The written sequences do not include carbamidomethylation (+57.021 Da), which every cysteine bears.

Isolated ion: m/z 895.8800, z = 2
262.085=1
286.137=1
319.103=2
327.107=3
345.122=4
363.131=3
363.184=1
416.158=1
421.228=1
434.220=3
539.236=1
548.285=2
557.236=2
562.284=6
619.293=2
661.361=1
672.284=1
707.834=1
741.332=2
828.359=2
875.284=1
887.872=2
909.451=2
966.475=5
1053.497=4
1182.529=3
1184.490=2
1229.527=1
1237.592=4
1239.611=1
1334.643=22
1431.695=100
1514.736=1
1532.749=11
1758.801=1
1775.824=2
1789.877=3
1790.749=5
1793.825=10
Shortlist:
1) VADYCEDNYVQATDK - very likely, 90%
Modified residues: only the fixed ones
Theoretical neutral mass: 1789.7465 Da
Matched intensity: 11%
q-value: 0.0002
Protein's organism: Homo sapiens
Measured neutral mass: 1789.745 Da
Peak annotations:
286.137 b(3)
363.184 y(3)
434.220 y(4)
562.284 y(5)
661.361 y(6)
1053.497 y(9)
1182.529 y(10)
1790.749 prec

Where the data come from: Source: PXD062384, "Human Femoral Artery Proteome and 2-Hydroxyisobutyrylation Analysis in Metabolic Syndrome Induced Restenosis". The sample under study is from Homo sapiens. Protein cleavage by trypsin. Which instrument? timsTOF Pro. Note that fragments of known charge are reported as if singly charged.